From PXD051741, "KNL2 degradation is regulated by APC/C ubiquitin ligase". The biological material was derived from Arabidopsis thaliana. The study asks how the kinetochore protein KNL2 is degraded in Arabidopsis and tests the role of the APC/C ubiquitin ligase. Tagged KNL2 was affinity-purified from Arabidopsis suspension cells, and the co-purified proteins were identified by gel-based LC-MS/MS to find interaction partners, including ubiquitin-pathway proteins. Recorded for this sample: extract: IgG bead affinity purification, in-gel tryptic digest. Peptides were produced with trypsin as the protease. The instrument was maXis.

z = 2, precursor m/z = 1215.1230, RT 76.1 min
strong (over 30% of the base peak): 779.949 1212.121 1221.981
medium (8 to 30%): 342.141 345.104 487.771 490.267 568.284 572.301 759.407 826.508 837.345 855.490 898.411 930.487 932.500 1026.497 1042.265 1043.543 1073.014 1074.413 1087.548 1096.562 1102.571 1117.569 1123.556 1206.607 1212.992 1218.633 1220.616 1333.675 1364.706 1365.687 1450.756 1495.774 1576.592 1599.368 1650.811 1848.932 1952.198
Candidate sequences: {"LAAPVEEWTVGGTALTALMDVER": "low"}
Neutral mass: 2428.231 Da
Peak annotations:
ion	m/z
y20(2+)	1087.548
b10	1096.562
p-NH3(2+)	1206.607
y13	1333.675
b15	1495.774
y17	1848.932